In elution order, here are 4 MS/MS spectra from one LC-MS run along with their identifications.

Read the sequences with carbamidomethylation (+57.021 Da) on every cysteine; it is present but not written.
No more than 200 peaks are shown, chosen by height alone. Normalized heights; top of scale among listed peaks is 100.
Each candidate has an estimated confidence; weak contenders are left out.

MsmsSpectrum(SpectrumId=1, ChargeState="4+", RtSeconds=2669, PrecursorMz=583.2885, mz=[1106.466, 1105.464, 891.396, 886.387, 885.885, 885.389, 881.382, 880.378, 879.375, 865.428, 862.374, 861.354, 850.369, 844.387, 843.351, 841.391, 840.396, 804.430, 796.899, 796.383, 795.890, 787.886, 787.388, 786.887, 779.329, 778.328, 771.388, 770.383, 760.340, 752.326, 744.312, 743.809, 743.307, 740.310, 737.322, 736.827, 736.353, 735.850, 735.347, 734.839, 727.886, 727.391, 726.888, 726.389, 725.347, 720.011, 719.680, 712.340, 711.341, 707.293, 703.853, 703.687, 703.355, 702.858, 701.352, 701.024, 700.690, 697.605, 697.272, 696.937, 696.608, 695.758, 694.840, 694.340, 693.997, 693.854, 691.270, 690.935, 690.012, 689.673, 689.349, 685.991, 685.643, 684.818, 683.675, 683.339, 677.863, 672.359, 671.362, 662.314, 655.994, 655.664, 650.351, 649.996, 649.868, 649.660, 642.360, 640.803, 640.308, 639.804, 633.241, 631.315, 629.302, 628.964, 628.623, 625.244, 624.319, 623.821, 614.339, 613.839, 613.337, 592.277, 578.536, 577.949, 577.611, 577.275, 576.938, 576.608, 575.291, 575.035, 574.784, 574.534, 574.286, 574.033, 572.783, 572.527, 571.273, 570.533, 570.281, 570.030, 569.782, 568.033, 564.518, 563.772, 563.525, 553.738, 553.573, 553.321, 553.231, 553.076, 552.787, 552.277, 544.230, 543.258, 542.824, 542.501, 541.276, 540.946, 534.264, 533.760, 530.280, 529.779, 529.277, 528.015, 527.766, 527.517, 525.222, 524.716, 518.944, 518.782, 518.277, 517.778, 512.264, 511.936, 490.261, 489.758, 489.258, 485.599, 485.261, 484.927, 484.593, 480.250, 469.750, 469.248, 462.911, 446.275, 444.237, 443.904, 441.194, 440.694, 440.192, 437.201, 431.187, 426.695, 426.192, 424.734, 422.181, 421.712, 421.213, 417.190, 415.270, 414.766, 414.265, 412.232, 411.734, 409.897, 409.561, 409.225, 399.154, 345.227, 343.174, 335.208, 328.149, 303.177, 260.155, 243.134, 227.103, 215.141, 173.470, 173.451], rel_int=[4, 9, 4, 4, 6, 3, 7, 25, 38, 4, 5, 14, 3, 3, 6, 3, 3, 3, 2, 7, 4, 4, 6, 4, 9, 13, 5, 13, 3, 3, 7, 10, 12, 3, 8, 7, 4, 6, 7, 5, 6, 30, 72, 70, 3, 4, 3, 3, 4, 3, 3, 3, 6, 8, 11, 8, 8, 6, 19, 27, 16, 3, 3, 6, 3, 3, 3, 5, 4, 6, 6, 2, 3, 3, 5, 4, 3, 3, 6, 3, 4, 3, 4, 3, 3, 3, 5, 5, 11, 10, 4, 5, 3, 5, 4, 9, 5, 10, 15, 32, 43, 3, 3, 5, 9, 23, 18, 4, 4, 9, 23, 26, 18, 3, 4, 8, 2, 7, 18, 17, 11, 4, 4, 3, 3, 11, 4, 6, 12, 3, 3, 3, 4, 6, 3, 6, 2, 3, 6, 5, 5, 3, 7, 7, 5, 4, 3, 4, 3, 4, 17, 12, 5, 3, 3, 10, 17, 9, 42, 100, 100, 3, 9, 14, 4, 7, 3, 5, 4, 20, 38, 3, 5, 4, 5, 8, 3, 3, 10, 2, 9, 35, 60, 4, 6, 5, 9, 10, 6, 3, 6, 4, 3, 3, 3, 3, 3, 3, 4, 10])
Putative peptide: YTTPEDATPEPGEDPRVTRAK 90%
Fragment ions: 414.27 is y7^2, 613.34 is y11^2, 409.23 is y11^3, 677.86 is y12^2, 726.39 is y13^2, 484.59 is y13^3, 518.28 is y14^3, 655.66 is y18^3, 689.35 is y19^3, 707.29 is b6, 778.33 is b7, 879.38 is b8, 1105.46 is b10, 861.35 is b8-H2O, 328.15 is internal TPE, 399.15 is internal PGED, 625.24 is internal PEPGED, 409.56 is y11^3+i, 409.90 is y11^3+2i, 414.77 is y7^2+i, 415.27 is y7^2+2i, 484.93 is y13^3+i, 485.26 is y13^3+2i, 485.60 is y13^3+3i, 613.84 is y11^2+i, 614.34 is y11^2+2i, 655.99 is y18^3+i, 726.89 is y13^2+i, 727.39 is y13^2+2i, 727.89 is y13^2+3i, 779.33 is b7+i, 880.38 is b8+i, 881.38 is b8+2i, 1106.47 is b10+i

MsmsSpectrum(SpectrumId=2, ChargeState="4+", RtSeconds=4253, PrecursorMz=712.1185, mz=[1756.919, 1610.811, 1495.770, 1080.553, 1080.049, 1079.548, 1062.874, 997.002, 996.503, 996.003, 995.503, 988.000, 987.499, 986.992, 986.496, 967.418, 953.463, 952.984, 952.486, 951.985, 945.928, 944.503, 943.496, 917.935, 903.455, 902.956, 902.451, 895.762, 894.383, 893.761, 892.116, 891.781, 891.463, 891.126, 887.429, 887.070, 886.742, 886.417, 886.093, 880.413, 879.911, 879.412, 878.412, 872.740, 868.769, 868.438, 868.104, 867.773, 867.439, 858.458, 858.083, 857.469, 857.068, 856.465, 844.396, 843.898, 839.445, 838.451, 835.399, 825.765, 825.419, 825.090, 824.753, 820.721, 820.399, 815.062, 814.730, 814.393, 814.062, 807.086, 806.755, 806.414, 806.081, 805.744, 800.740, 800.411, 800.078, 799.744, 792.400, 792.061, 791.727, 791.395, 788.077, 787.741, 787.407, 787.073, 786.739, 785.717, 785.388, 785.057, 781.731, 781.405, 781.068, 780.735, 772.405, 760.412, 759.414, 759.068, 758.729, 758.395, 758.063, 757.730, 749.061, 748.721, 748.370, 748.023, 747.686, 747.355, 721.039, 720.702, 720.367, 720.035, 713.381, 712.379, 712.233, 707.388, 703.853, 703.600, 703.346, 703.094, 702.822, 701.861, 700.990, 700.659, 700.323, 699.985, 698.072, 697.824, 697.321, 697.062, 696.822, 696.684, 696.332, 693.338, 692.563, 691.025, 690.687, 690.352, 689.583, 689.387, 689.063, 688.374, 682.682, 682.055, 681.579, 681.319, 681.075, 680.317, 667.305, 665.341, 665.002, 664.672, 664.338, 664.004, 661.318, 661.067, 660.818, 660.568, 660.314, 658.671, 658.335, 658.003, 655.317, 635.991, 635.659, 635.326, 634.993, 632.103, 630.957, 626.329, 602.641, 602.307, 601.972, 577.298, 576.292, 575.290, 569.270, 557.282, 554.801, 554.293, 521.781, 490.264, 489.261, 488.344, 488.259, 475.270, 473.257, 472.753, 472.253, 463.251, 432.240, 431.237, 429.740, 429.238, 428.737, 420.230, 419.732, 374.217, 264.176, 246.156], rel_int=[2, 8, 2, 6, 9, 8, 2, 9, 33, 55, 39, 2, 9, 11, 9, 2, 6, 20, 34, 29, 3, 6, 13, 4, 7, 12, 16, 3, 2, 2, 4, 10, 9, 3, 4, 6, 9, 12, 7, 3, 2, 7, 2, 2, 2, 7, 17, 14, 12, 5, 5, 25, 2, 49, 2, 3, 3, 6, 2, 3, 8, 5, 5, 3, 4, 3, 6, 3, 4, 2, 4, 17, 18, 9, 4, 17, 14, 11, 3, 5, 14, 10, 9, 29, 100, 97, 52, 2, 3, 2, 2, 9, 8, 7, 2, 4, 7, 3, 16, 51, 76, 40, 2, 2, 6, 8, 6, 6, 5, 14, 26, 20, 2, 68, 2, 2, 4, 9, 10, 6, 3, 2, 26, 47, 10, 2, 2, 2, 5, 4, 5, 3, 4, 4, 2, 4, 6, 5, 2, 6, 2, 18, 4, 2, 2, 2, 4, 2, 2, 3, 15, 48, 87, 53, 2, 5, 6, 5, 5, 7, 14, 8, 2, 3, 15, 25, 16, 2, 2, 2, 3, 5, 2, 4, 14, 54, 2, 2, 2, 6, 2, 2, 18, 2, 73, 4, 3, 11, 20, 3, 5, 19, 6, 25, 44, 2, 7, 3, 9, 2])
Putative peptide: [Acetyl]-M[Oxidation]DPSAALHRRPAGGSLGAVSPALSGGQAR 90%
Fragment ions: 246.16 is y2, 374.22 is y3, 431.24 is y4, 488.26 is y5, 575.29 is y6, 688.37 is y7, 759.41 is y8, 856.47 is y9, 428.74 is y9^2, 943.50 is y10, 472.25 is y10^2, 902.45 is b18^2, 601.97 is b18^3, 951.99 is b19^2, 634.99 is b19^3, 995.50 is b20^2, 664.00 is b20^3, 1079.55 is b22^2, 720.04 is b22^3, 757.73 is b23^3, 786.74 is b24^3, 805.74 is b25^3, 824.75 is b26^3, 867.44 is b27^3, 891.13 is b28^3, 557.28 is y6-H2O, 838.45 is y9-H2O, 419.73 is y9-H2O^2, 463.25 is y10-H2O^2, 986.50 is b20-H2O^2, 420.23 is y9-H2O^2+i, 429.24 is y9^2+i, 429.74 is y9^2+2i, 432.24 is y4+i, 472.75 is y10^2+i, 473.26 is y10^2+2i, 489.26 is y5+i, 490.26 is y5+2i, 576.29 is y6+i, 577.30 is y6+2i, 602.31 is b18^3+i, 602.64 is b18^3+2i, 635.33 is b19^3+i, 635.66 is b19^3+2i, 635.99 is b19^3+3i, 664.34 is b20^3+i, 664.67 is b20^3+2i, 665.00 is b20^3+3i, 720.37 is b22^3+i, 720.70 is b22^3+2i, 721.04 is b22^3+3i, 758.06 is b23^3+i, 758.40 is b23^3+2i, 758.73 is b23^3+3i, 760.41 is y8+i, 787.07 is b24^3+i, 787.41 is b24^3+2i, 787.74 is b24^3+3i, 806.08 is b25^3+i, 806.41 is b25^3+2i, 806.76 is b25^3+3i, 825.09 is b26^3+i, 825.42 is b26^3+2i, 857.47 is y9+i, 867.77 is b27^3+i, 868.10 is b27^3+2i, 868.44 is b27^3+3i, 891.46 is b28^3+i, 902.96 is b18^2+i, 903.46 is b18^2+2i, 944.50 is y10+i, 952.49 is b19^2+i, 952.98 is b19^2+2i, 986.99 is b20-H2O^2+i, 987.50 is b20-H2O^2+2i, 988.00 is b20-H2O^2+3i, 996.00 is b20^2+i, 996.50 is b20^2+2i, 997.00 is b20^2+3i, 1080.05 is b22^2+i, 1080.55 is b22^2+2i

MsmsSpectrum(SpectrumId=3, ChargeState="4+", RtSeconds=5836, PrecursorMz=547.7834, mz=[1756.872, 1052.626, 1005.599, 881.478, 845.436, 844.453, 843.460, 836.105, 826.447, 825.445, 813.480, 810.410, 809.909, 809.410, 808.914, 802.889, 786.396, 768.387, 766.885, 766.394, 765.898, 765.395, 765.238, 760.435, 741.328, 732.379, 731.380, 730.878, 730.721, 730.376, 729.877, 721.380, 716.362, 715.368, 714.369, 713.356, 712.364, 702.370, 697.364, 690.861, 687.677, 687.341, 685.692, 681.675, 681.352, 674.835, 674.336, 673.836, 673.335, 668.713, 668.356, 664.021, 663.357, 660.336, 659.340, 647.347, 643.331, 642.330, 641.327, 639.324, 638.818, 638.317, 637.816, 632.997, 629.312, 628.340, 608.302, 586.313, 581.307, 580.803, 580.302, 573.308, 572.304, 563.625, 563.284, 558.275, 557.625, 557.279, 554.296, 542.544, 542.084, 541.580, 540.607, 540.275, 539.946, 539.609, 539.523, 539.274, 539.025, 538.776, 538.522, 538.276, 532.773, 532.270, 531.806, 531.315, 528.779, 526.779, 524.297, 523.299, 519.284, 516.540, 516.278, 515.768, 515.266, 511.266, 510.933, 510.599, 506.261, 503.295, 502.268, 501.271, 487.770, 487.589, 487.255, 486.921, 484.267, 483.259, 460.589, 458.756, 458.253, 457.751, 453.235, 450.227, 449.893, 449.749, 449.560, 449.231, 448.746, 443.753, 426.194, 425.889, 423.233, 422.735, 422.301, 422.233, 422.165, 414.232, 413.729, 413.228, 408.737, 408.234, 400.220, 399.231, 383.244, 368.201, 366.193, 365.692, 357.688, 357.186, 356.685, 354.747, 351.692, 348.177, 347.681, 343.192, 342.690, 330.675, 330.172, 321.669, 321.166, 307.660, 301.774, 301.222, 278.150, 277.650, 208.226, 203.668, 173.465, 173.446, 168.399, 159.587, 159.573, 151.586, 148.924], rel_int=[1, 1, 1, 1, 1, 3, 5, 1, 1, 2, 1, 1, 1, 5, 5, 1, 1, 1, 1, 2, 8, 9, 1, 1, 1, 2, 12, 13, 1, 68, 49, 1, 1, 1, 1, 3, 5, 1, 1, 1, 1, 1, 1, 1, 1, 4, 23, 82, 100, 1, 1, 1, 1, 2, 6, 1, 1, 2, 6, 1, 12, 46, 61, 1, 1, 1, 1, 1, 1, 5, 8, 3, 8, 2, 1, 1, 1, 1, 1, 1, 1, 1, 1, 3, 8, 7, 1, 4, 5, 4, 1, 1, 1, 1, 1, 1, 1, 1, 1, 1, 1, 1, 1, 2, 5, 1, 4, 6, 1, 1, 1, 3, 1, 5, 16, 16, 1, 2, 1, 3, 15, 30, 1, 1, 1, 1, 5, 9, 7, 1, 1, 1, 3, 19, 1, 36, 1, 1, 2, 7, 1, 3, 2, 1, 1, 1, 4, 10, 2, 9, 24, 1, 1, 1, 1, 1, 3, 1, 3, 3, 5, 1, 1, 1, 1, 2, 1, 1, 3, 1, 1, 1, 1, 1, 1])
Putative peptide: KAEATASALADADADLEERLK 90%
Fragment ions: 580.30 is y10^2, 637.82 is y11^2, 673.34 is y12^2, 729.88 is y13^2, 486.92 is y13^3, 765.40 is y14^2, 510.60 is y14^3, 808.91 is y15^2, 539.61 is y15^3, 563.28 is y16^3, 687.34 is y20^3, 400.22 is b4, 501.27 is b5, 572.30 is b6, 659.34 is b7, 330.17 is b7^2, 730.38 is b8, 365.69 is b8^2, 843.46 is b9, 422.23 is b9^2, 457.75 is b10^2, 515.27 is b11^2, 608.30 is b13^2, 483.26 is b5-H2O, 554.30 is b6-H2O, 277.65 is b6-H2O^2, 641.33 is b7-H2O, 321.17 is b7-H2O^2, 712.36 is b8-H2O, 356.69 is b8-H2O^2, 825.45 is b9-H2O, 413.23 is b9-H2O^2, 448.75 is b10-H2O^2, 506.26 is b11-H2O^2, 278.15 is b6-H2O^2+i, 321.67 is b7-H2O^2+i, 330.68 is b7^2+i, 357.19 is b8-H2O^2+i, 357.69 is b8-H2O^2+2i, 366.19 is b8^2+i, 413.73 is b9-H2O^2+i, 414.23 is b9-H2O^2+2i, 422.74 is b9^2+i, 423.23 is b9^2+2i, 458.25 is b10^2+i, 458.76 is b10^2+2i, 484.27 is b5-H2O+i, 487.26 is y13^3+i, 487.59 is y13^3+2i, 510.93 is y14^3+i, 511.27 is y14^3+2i, 515.77 is b11^2+i, 539.95 is y15^3+i, 540.28 is y15^3+2i, 540.61 is y15^3+3i, 573.31 is b6+i, 580.80 is y10^2+i, 581.31 is y10^2+2i, 638.32 is y11^2+i, 638.82 is y11^2+2i, 639.32 is y11^2+3i, 642.33 is b7-H2O+i, 643.33 is b7-H2O+2i, 673.84 is y12^2+i, 674.34 is y12^2+2i, 674.84 is y12^2+3i, 687.68 is y20^3+i, 731.38 is b8+i, 732.38 is b8+2i, 765.90 is y14^2+i, 766.39 is y14^2+2i, 809.41 is y15^2+i, 809.91 is y15^2+2i, 810.41 is y15^2+3i, 826.45 is b9-H2O+i

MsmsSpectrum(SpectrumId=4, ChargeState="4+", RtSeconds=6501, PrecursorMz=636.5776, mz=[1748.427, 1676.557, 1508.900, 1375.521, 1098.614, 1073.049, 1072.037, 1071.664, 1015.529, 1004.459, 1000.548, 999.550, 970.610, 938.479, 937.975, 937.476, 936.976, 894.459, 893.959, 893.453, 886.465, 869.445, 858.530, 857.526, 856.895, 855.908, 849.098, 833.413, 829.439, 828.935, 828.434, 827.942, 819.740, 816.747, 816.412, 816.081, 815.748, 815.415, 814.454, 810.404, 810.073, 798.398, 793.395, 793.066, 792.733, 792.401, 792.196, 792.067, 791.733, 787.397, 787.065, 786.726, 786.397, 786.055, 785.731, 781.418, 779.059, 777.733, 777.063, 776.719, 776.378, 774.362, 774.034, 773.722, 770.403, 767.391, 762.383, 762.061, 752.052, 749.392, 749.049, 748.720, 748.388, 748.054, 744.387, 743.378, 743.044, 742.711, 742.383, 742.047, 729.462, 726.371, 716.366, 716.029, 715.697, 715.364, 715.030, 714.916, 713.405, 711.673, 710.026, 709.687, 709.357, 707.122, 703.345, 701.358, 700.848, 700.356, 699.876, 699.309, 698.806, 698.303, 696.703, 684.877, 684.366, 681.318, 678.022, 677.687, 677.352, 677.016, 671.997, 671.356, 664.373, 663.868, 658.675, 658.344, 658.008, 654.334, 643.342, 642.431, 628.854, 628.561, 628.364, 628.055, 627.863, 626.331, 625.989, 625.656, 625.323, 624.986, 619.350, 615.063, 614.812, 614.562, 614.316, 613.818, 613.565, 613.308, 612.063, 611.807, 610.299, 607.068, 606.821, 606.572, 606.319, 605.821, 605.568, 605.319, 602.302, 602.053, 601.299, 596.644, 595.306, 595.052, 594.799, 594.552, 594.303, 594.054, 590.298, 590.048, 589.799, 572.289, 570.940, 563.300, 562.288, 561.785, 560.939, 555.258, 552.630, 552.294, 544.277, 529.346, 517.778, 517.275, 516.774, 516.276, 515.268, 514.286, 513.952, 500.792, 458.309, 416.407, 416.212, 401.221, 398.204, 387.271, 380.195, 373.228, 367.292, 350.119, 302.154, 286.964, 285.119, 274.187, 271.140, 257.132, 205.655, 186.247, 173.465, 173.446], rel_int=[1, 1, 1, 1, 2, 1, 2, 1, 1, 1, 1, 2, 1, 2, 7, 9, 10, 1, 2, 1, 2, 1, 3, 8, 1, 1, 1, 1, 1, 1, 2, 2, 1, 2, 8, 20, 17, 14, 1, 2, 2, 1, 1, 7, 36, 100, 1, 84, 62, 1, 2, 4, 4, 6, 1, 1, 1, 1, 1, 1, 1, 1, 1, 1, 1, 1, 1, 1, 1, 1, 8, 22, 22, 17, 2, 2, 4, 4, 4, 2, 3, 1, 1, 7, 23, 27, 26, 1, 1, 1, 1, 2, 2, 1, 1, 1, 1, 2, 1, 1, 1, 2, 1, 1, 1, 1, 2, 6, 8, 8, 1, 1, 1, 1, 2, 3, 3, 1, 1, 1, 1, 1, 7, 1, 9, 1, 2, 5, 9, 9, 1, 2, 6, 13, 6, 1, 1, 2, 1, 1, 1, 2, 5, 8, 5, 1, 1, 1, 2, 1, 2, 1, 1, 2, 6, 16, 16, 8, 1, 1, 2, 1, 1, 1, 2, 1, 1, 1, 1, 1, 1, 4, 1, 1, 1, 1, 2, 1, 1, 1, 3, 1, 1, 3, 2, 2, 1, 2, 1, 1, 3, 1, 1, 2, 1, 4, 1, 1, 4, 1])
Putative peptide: VAMVNGVSMDNVEHAFAVQQLRK 99%
Fragment ions: 663.87 is y11^2, 713.41 is y12^2, 513.95 is y13^3, 827.94 is y14^2, 552.29 is y14^3, 893.45 is y15^2, 936.98 is y16^2, 624.99 is y16^3, 658.01 is y17^3, 677.02 is y18^3, 1072.04 is y19^2, 715.03 is y19^3, 748.05 is y20^3, 791.73 is y21^3, 594.05 is y21^4, 815.42 is y22^3, 611.81 is y22^4, 302.15 is b3, 401.22 is b4, 515.27 is b5, 572.29 is b6, 671.36 is b7, 1004.46 is b10, 555.26 is b6-NH3, 654.33 is b7-NH3, 373.23 is a4, 271.14 is internal VNG, 514.29 is y13^3+i, 552.63 is y14^3+i, 594.30 is y21^4+i, 594.55 is y21^4+2i, 594.80 is y21^4+3i, 612.06 is y22^4+i, 625.32 is y16^3+i, 625.66 is y16^3+2i, 625.99 is y16^3+3i, 658.34 is y17^3+i, 658.68 is y17^3+2i, 664.37 is y11^2+i, 677.35 is y18^3+i, 677.69 is y18^3+2i, 678.02 is y18^3+3i, 715.36 is y19^3+i, 715.70 is y19^3+2i, 716.03 is y19^3+3i, 748.39 is y20^3+i, 748.72 is y20^3+2i, 749.05 is y20^3+3i, 792.07 is y21^3+i, 792.40 is y21^3+2i, 792.73 is y21^3+3i, 815.75 is y22^3+i, 816.08 is y22^3+2i, 816.41 is y22^3+3i, 893.96 is y15^2+i, 894.46 is y15^2+2i, 937.48 is y16^2+i, 937.98 is y16^2+2i, 938.48 is y16^2+3i

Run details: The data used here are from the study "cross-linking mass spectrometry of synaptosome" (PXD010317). Sample: Mus musculus. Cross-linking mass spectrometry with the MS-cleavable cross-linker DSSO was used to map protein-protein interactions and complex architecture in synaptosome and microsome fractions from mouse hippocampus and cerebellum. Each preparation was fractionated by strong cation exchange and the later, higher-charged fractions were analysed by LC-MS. Experimental condition: run type: fraction series; strain: C57BL/6; material: cerebellum; extract: synaptosome fraction; treatment: DSSO cross-linking; fraction: SCX fraction 17. Proteins were digested with trypsin. Recorded with CID fragmentation (instrument: LTQ Orbitrap Elite).